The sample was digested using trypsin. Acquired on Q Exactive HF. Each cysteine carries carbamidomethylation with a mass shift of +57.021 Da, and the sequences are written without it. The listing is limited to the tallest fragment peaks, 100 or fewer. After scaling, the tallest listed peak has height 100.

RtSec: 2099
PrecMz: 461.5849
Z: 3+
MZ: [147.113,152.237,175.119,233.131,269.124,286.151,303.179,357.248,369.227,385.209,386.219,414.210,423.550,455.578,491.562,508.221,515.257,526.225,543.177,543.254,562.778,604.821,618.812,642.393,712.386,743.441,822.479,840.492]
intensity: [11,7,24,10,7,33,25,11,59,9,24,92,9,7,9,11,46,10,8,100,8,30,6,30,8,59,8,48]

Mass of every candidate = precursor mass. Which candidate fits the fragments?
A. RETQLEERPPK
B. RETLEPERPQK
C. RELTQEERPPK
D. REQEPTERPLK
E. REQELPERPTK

(D)
b and y ions matched in the spectrum: 4 for A, 3 for B, 3 for C, 8 for D and 6 for E.

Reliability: 0.99
Matched peaks:
y1 147.113
y3 357.248
y5 642.393
y6 743.441
y7 840.492
b2 286.151
b3 414.210
b4 543.254
y7-H2O 822.479
y10-H2O^2 604.821
b2-NH3 269.124
b4-NH3 526.225
a3 386.219
a4 515.257
precursor-H2O^3 455.578